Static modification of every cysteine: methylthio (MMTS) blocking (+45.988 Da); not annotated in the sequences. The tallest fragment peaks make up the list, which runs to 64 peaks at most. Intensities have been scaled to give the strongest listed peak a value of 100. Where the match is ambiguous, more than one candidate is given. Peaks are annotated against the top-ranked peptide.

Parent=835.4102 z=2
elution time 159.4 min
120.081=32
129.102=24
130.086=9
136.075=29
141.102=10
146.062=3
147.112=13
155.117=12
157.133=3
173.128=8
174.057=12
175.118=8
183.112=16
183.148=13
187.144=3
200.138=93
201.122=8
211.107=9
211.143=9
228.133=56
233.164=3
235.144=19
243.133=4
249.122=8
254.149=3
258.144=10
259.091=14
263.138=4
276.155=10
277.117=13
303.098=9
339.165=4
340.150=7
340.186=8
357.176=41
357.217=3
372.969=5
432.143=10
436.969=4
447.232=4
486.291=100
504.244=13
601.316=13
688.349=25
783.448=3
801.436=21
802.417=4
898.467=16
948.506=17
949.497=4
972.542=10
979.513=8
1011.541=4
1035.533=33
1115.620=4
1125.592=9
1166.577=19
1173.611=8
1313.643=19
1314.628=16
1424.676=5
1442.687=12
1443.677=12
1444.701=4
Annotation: 147.11 is y1+ +K | 276.16 is y2+ +E | 486.29 is y4+ +PI | 601.32 is y5+ +D | 688.35 is y6+ +S | 801.44 is y7+ +L | 948.51 is y8+ +F | 1035.53 is y9+ +S | 1166.58 is y10+ +M | 1313.64 is y11+ +F | 1442.69 is y12+ +E | 228.13 is b2+ +NI | 357.18 is b3+ +E | 504.24 is b4+ +F | 129.10 is y1-H2O+ | 130.09 is y1-NH3+ | 258.14 is y2-H2O+ | 1424.68 is y12-H2O+ | 211.11 is b2-NH3+ | 339.17 is b3-H2O+ | 340.15 is b3-NH3+ | 200.14 is a2+ | 173.13 is int. LS-CO | 183.11 is int. LS-H2O | 183.15 is int. PI-CO | 201.12 is int. LS | 211.14 is int. PI | 243.13 is int. IE | 249.12 is int. EF-CO | 277.12 is int. EF | 340.19 is int. PIE | 120.08 is imm. F
Interpretation: NIEFMSFLSDPIEK
ID confidence: high, 99%
Chemical formula: C76H116N16O24S
Theoretical neutral mass: 1668.8069 Da
Cleavages seen: 11 of 13
From protein: 3',5'-cyclic-nucleotide phosphodiesterase 2 (PDE2, P06776)
Order taken from the database: N1-I2, P11-I12

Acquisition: The sample under study is from Saccharomyces cerevisiae. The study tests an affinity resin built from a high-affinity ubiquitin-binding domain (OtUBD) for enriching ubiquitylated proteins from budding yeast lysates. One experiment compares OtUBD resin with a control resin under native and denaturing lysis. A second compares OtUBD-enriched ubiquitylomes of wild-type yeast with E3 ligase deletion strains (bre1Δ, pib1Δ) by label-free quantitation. The sample: material: whole cell lysate, affinity pulldown eluate; medium: YPD; time: mid-exponential phase. The enzyme used for digestion was trypsin. Acquisition was done on Q Exactive.